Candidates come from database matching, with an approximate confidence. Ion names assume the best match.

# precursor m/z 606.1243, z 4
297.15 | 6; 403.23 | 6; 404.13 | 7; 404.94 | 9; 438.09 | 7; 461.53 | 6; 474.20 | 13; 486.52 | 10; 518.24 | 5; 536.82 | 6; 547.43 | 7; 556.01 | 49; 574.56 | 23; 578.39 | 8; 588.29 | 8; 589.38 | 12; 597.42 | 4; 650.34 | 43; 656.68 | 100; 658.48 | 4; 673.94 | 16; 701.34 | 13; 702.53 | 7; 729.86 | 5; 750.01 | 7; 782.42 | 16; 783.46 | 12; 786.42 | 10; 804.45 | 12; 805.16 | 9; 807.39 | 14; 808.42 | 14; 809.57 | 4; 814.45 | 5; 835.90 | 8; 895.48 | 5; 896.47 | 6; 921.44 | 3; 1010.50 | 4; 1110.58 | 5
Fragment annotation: 403.23 = y3, 474.20 = y4, 486.52 = b5 2+, 556.01 = y10 2+, 578.39 = b7 2+, 656.68 = b9 2+, 658.48 = a2, 701.34 = y6, 702.53 = y6 iso1, 804.45 = b12 2+, 814.45 = y7, 1110.58 = y10
Candidates, best first:
1) [TMT6plex]-K[TMT6plex]VVADIAGVPAQINIAEVR (0.90)
Modifications: a TMT 6/10/11-plex tag on the N-terminus and a TMT 6/10/11-plex tag on K1
Elemental formula: C103[13C]8H191N27[15N]2O30
Monoisotopic mass: 2420.4521 Da
Mass error: +6.6 ppm
From protein: Small ribosomal subunit protein uS3 (rpsC, P0A7V5)
Protein positions: 89-107
Species: Escherichia coli
Measured neutral mass: 2420.468 Da
Order not fixed by the main ion series: K1-D5, I6-A7, G8-V9, P10-Q12, N14-I15, E17-R19

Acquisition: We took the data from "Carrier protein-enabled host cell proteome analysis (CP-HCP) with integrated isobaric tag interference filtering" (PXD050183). In terms of species, the sample is from Escherichia coli. Conditions of this sample: strain: DH5-alpha; material: cell lysate digest; medium: LB broth. Protease: trypsin. Run on Orbitrap Fusion, fragmented with CID. The fragment scans are low resolution (about ±0.5 m/z).